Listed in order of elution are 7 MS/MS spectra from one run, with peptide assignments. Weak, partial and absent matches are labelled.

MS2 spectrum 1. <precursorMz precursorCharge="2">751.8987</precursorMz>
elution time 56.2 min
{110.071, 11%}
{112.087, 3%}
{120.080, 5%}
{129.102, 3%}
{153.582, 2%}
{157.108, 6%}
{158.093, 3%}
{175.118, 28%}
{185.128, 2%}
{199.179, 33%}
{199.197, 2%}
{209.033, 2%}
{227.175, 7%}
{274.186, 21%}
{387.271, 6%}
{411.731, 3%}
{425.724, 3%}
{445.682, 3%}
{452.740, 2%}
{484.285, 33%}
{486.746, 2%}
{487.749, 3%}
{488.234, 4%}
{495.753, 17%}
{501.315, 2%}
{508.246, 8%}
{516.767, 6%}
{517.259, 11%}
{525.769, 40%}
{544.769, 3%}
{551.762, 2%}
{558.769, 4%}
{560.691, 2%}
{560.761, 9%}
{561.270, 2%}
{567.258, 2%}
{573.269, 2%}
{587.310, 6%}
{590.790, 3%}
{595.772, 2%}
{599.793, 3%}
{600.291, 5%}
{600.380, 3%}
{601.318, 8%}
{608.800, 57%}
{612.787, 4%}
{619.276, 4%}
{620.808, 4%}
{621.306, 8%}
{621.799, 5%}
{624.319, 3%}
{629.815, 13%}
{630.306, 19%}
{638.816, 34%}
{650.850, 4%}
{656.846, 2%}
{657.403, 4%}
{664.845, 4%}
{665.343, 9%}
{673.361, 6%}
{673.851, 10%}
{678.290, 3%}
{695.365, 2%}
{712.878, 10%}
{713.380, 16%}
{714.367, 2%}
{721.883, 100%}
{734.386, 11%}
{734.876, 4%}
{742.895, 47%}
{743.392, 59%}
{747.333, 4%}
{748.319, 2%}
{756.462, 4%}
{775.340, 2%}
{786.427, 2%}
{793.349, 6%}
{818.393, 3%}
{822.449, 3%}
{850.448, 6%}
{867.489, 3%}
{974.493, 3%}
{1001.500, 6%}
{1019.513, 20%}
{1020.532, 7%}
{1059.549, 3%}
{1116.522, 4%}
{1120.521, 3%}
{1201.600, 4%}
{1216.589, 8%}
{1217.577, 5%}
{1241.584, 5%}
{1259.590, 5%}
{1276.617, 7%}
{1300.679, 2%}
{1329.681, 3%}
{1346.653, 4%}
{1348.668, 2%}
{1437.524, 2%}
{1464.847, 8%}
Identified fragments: {"175.118": "y1", "274.186": "y2", "387.271": "y3", "501.315": "y4", "600.380": "y5", "657.403": "y6", "756.462": "y7", "1276.617": "y11", "638.816": "y11^2+", "695.365": "y12^2+", "227.175": "b2", "619.276": "b5", "747.333": "b6", "1116.522": "b10", "157.108": "y1-18", "158.093": "y1-17", "484.285": "y4-17", "867.489": "y8-17", "1259.590": "y11-17", "629.815": "y11-18^2+", "630.306": "y11-17^2+", "199.179": "a2", "742.895": "p-18^2+", "743.392": "p-17^2+", "112.087": "imm(R-17)"}
Sequences that fit:
* LIPEQQVGVNIVR and a calcium ion in place of two protons (+37.947 Da), position not fixed by the fragments: 90%
Measured neutral mass: 1501.783 Da

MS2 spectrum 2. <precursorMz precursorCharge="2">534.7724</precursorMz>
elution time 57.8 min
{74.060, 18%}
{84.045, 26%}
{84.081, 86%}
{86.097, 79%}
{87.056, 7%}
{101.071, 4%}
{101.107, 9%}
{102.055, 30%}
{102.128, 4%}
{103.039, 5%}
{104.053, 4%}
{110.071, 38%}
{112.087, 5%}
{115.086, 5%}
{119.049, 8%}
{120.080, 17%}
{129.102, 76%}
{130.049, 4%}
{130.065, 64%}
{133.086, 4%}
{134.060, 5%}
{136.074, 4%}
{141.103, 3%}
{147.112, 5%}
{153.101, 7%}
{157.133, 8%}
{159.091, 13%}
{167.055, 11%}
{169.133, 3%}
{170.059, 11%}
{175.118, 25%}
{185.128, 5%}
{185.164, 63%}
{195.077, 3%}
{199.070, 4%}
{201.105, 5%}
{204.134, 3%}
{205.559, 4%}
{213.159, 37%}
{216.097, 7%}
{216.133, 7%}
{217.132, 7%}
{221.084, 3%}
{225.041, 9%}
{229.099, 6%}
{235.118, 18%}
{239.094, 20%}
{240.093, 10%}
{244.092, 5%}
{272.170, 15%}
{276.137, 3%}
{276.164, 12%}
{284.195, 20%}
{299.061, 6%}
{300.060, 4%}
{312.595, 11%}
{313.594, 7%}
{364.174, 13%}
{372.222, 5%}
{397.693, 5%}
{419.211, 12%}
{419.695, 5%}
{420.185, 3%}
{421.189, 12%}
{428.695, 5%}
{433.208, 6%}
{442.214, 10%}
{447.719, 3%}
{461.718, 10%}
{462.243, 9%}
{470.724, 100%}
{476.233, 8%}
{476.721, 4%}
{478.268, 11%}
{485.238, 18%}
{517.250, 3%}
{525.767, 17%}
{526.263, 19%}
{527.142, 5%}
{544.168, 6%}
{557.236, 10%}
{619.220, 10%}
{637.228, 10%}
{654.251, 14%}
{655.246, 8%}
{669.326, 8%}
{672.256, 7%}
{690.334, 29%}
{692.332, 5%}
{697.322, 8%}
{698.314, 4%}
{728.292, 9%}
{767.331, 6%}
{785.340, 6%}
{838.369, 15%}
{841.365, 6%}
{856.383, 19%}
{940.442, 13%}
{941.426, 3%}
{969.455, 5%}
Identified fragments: {"147.112": "y1", "204.134": "y2", "372.222": "y4", "672.256": "y6", "785.340": "y7", "856.383": "y8", "428.695": "y8^2+", "485.238": "y9^2+", "213.159": "b2", "284.195": "b3", "697.322": "b6", "129.102": "y1-18", "654.251": "y6-18", "767.331": "y7-18", "838.369": "y8-18", "420.185": "y8-17^2+", "476.233": "y9-18^2+", "476.721": "y9-17^2+", "185.164": "a2", "669.326": "a6", "525.767": "p-18^2+", "526.263": "p-17^2+", "84.081": "imm(K-17)", "86.097": "imm(L/I)", "101.107": "imm(K)", "120.080": "imm(F)"}
Sequences that fit:
* VLAIDFPAGK with a calcium ion in place of two protons (+37.947 Da); the site is not settled: 90%
Measured neutral mass: 1067.530 Da

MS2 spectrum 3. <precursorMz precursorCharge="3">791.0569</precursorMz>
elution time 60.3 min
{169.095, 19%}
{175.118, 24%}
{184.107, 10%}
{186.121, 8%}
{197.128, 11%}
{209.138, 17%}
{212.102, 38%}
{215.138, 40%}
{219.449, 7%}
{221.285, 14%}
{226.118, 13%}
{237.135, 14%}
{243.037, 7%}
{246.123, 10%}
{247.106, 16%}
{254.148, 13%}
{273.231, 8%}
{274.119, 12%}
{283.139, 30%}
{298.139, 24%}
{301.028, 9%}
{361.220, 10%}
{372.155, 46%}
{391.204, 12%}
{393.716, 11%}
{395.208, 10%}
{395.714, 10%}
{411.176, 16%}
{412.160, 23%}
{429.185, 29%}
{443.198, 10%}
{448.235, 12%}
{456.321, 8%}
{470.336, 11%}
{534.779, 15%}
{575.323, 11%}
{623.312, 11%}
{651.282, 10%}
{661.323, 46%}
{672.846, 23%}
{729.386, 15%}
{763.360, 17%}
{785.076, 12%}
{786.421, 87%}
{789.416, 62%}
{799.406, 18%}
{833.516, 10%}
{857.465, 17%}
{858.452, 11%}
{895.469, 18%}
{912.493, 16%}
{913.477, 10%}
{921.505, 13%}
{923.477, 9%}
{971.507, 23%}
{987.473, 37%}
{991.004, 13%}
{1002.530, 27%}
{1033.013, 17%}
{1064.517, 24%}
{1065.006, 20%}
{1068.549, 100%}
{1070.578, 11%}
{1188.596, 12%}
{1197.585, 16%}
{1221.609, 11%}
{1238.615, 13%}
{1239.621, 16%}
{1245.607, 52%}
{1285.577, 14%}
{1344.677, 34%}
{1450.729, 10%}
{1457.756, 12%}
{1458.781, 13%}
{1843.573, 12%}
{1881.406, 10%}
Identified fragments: {"175.118": "y1", "575.323": "y4", "786.421": "y6", "393.716": "y6^2+", "857.465": "y7", "971.507": "y8", "1068.549": "y9", "534.779": "y9^2+", "1197.585": "y10", "991.004": "y17^2+", "1064.517": "y18^2+", "186.121": "y3-18^2+", "372.155": "b3-18", "443.198": "b4-18", "987.473": "b8-18", "1238.615": "b11-64", "1285.577": "b11-17", "215.138": "a2", "283.139": "int PNA", "298.139": "int PAE", "391.204": "int AYR", "1239.621": "b11-64 iso1"}
Sequences that fit:
* EIM[Oxidation]AYRPQPAEPNAPNWTIR at M+1: 90%
Modified residues: oxidation on M3; Elemental formula: C105H160N30O31S; Measured neutral mass: 2370.149 Da (M+1 peak); Stretches of unproven order: E1-I2, A4-A10, P15-N16, W17-I19

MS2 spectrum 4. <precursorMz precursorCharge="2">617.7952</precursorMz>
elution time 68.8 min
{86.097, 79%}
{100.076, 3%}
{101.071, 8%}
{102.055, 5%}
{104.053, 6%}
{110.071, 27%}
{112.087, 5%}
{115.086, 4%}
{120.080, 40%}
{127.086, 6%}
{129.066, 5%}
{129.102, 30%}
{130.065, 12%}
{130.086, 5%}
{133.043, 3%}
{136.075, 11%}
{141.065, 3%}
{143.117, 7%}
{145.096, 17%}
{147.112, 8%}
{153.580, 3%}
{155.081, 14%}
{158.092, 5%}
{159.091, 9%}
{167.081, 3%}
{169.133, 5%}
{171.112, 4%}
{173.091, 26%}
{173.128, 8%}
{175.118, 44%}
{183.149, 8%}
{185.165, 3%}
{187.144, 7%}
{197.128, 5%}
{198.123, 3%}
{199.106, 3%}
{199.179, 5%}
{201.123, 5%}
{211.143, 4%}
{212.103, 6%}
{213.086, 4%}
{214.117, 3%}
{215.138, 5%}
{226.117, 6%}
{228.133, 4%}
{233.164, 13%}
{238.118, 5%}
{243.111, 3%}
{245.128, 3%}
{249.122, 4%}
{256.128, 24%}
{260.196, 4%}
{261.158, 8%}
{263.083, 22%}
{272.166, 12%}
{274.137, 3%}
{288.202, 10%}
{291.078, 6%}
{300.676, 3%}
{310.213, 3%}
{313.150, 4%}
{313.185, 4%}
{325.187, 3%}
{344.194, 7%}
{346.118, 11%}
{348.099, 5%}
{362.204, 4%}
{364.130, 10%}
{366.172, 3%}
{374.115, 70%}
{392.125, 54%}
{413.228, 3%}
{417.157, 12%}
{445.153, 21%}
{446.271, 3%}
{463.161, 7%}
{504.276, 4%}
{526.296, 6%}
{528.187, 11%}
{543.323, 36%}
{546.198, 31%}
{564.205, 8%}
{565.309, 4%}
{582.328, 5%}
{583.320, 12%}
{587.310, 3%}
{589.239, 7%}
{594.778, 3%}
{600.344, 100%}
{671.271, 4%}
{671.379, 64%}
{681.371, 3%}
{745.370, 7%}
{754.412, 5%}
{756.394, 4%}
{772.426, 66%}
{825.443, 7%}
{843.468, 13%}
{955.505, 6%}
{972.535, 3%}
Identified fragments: {"175.118": "y1", "288.202": "y2", "446.271": "y4", "543.323": "y5", "600.344": "y6", "300.676": "y6^2+", "671.379": "y7", "772.426": "y8", "843.468": "y9", "291.078": "b2", "392.125": "b3", "463.161": "b4", "564.205": "b5", "158.092": "y1-17", "526.296": "y5-17", "582.328": "y6-18", "583.320": "y6-17", "754.412": "y8-18", "413.228": "y9-18^2+", "374.115": "b3-18", "445.153": "b4-18", "546.198": "b5-18", "263.083": "a2", "364.130": "a3", "101.071": "int AG-28", "127.086": "int GP-28", "129.066": "int AG", "145.096": "int TA-28", "155.081": "int GP", "173.091": "int TA", "187.144": "int TL-28", "197.128": "int TL-18", "212.103": "int GPG", "215.138": "int TL", "226.117": "int AGP", "238.118": "int PGT-18", "249.122": "int FT", "256.128": "int PGT", "274.137": "int TAT", "313.150": "int GPGT", "86.097": "imm(L/I)", "112.087": "imm(R-17)", "120.080": "imm(F)"}
Sequences that fit:
* C[Pyro-carbamidomethyl]FTATAGPGTLR: 75%
Measured neutral mass: 1233.576 Da

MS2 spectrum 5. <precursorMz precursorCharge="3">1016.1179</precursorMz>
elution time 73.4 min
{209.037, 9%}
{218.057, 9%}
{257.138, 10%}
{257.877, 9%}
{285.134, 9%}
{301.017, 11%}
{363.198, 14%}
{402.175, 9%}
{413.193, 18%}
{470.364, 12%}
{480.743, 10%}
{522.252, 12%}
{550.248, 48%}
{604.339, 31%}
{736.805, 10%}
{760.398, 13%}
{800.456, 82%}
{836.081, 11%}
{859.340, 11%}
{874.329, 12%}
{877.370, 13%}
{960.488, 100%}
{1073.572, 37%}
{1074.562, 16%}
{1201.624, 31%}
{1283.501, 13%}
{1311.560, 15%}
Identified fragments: {"363.198": "y3", "604.339": "y6", "800.456": "y8", "960.488": "y9", "480.743": "y9^2+", "1073.572": "y10", "1201.624": "y11", "285.134": "b2", "413.193": "b4", "550.248": "b5", "760.398": "b7", "1311.560": "b11", "257.138": "a2", "522.252": "a5", "218.057": "int C[Carbamidomethyl]G"}
Sequences that fit:
* HFGAHPLDC[Carbamidomethyl]EFC[Carbamidomethyl]GGC[Carbamidomethyl]VQIC[Carbamidomethyl]PVGAITSR at M+1: 90%
Modified residues: carbamidomethylation on C9, carbamidomethylation on C12, carbamidomethylation on C15 and carbamidomethylation on C19; Elemental formula: C129H197N39O39S4; Measured neutral mass: 3045.332 Da (M+1 peak); Stretches of unproven order: H1-F2, G3-A4, P6-L7, D8-F11, C12-V16, P20-V21, G22-I24, T25-R27

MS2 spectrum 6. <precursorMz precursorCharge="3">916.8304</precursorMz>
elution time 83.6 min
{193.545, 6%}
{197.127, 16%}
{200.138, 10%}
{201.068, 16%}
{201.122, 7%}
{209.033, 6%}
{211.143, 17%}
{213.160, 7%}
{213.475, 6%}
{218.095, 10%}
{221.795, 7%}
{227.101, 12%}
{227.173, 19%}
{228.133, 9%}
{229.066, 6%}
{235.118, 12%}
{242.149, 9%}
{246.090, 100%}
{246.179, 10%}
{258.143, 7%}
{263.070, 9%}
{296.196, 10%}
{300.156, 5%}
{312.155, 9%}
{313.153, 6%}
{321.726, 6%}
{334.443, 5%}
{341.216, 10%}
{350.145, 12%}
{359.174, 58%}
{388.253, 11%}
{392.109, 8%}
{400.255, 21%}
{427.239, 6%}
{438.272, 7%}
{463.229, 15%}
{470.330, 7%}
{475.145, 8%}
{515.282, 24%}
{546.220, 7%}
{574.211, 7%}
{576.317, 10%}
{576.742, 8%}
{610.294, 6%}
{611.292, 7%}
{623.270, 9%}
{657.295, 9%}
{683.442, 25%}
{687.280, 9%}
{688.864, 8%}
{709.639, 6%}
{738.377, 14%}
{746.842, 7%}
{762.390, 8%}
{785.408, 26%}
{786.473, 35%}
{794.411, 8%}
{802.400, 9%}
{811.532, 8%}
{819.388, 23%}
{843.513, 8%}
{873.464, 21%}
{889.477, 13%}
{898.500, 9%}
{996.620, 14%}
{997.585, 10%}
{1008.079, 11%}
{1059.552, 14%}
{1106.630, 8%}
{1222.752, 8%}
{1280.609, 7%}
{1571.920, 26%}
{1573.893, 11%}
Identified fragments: {"246.179": "y2", "388.253": "y4", "683.442": "y7", "811.532": "y8", "996.620": "y10", "1571.920": "y15", "786.473": "y15^2+", "246.090": "b2", "359.174": "b3", "229.066": "b2-17", "218.095": "a2", "242.149": "int VAA", "296.196": "int PVV", "341.216": "int NLL", "350.145": "int PHD", "392.109": "int DM[Oxidation]E", "438.272": "int PVVAA", "463.229": "int LPHD"}
Sequences that fit:
* MNLLDM[Oxidation]ETVLPHDLINAKPVVAAVK at M+1: 90%
Modified residues: oxidation on M6; Elemental formula: C122H207N31O36S2; Measured neutral mass: 2747.469 Da (M+1 peak); Stretches of unproven order: M1-N2, L4-L10, P11-I15, N16-A17, P19-V21, V24-K25

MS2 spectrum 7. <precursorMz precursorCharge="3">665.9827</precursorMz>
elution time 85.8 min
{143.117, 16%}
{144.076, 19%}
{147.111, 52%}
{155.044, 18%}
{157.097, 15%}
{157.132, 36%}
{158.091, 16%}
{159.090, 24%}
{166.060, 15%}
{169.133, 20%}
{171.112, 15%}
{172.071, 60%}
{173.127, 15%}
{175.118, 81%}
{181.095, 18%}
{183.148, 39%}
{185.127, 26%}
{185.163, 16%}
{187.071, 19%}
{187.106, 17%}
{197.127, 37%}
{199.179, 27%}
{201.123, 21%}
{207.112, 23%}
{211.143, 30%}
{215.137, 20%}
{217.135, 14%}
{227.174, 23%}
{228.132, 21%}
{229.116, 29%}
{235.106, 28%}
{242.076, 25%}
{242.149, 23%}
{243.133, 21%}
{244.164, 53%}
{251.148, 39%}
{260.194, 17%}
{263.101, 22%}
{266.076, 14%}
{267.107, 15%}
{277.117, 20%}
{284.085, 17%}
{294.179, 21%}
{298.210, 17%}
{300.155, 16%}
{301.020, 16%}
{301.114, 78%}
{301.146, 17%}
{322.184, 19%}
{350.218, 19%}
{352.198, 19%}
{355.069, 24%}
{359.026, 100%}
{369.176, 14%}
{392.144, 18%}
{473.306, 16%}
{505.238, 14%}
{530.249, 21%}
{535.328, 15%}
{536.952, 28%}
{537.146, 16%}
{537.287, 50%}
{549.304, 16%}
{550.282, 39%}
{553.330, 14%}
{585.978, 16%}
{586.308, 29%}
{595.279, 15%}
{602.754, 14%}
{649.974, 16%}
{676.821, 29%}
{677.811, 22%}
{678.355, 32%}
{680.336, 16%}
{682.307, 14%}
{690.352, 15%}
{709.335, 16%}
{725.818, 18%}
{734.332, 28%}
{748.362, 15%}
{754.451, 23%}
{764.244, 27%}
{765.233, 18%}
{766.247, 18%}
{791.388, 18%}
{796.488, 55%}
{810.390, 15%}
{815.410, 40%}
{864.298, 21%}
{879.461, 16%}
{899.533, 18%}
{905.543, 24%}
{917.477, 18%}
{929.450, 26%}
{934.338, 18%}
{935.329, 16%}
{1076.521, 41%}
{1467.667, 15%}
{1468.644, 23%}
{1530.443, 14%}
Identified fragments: {"175.118": "y1", "322.184": "y2", "678.355": "y5", "815.410": "y6", "929.450": "y7", "1076.521": "y8", "676.821": "y10^2+", "1467.667": "y11", "734.332": "y11^2+", "172.071": "b2", "301.114": "b3", "158.091": "y1-17", "530.249": "y8-17^2+", "725.818": "y11-17^2+", "155.044": "b2-17", "284.085": "b3-17", "144.076": "a2", "300.155": "int GEI", "392.144": "int DFE"}
Sequences that fit:
* NGEIIDFEFNHNELFR at M+2: 99%
Modified residues: none; Elemental formula: C90H128N24O28; Measured neutral mass: 1994.926 Da (M+2 peak); Stretches of unproven order: N1-G2, F7-E8, N12-L14

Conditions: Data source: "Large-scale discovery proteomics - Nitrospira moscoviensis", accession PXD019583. The sample was taken from Nitrospira moscoviensis. Experimental condition: run type: fraction series; strain: M-1; genome: NZ_CP011801.1; material: cells; medium: NOB mineral salts medium with nitrite; setting: membrane bioreactor, steady state; extract: soluble protein fraction, high pH reversed-phase fractionated; fraction: high pH fraction 6. The protease here was trypsin. MS/MS acquired on Q Exactive.